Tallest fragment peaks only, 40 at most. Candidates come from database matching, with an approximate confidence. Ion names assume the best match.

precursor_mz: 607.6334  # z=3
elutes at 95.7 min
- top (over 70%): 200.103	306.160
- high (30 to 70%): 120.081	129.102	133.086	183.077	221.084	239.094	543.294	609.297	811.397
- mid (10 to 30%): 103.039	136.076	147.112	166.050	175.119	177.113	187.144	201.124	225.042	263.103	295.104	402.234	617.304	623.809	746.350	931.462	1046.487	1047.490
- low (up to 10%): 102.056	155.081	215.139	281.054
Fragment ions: {"imm. E": 102.056, "imm. F": 120.081, "y1": 175.119, "b2-17": 183.077, "int(LT-28)": 187.144, "b2": 200.103, "int(TV)": 201.124, "int(LT)": 215.139, "int(FD)": 263.103, "y2": 306.160, "y5": 617.304, "y11^2+": 623.809, "y6": 746.350, "y14^2+": 811.397, "y8": 931.462, "y9": 1046.487, "y9 iso1": 1047.490}
Plausible peptides:
1) AQFDLTVDGKEPVDMR	99%
Modifications: none
Precursor error: +0.5 ppm
Order not fixed by the main ion series: A1-Q2, F3-L5, T6-V7, G9-K10, P12-D14

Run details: Proteins were cut into peptides with trypsin. Precursors were fragmented using HCD; instrument: Q Exactive HF.